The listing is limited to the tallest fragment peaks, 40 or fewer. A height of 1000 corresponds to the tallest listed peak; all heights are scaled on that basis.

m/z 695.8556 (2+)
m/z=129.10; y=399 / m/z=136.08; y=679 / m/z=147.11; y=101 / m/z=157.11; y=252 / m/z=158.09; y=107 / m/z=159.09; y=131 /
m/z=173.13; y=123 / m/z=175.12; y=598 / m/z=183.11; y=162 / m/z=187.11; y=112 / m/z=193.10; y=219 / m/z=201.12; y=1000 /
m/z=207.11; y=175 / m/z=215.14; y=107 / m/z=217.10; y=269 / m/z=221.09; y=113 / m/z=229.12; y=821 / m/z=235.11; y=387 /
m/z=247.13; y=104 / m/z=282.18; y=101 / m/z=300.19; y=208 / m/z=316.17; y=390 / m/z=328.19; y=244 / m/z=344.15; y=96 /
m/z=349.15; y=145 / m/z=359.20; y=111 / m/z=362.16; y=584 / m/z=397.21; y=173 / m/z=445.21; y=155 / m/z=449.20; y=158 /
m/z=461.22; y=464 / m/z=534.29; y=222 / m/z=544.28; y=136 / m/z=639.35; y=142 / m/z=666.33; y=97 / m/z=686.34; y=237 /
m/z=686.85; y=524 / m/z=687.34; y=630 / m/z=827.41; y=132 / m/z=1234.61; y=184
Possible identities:
1. RP[Oxidation]FFPFHSPSR (prob. 35%)
2. something unlisted (prob. 65%)
Observed mass: 1389.697 Da
Fragment ions: y1-H2O at 157.11; y1-NH3 at 158.09; y1 at 175.12; y3 at 359.20; parent-H2O++ at 686.85; parent-NH3++ at 687.34; y7 at 827.41; y10 at 1234.61

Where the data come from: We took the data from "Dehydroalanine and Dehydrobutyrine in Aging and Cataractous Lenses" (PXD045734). Sample origin: Homo sapiens. The digest was prepared with trypsin. Instrument: Q Exactive, HCD.